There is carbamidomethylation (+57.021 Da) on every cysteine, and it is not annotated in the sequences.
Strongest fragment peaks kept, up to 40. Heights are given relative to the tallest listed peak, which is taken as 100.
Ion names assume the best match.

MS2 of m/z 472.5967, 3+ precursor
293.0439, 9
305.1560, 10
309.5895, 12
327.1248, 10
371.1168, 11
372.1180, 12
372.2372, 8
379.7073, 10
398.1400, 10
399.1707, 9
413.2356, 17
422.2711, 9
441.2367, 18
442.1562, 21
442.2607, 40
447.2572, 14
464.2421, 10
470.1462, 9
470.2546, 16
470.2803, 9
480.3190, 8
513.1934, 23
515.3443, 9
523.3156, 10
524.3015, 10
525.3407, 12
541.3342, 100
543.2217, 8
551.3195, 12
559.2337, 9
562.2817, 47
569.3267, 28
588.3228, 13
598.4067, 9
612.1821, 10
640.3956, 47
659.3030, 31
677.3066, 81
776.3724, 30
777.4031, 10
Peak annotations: 447.2572 y5, 562.2817 y6 +D, 677.3066 y7 +D, 776.3724 y8 +V, 541.3342 b5, 640.3956 b6 +V, 659.3030 y7-H2O, 523.3156 b5-H2O, 524.3015 b5-NH3, 413.2356 internal LEAV, 442.2607 internal KLEA
Leading candidate: VKLEAVVDDASAAK
Estimated confidence: fairly confident, 90%
Mods: none
Calculated monoisotopic mass: 1414.7668 Da
Explained intensity: 56%
Bonds covered: 5 of 13
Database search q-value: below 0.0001
Organism: Caulobacter vibrioides
Residues the ladder does not order: V1-A5, A10-K14

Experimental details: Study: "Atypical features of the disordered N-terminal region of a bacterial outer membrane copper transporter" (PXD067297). Sampled organism(s): Caulobacter vibrioides NA1000. The sample: strain: NA1000; medium: PYE. The proteins were cleaved with trypsin. Note that the instrument was timsTOF Pro.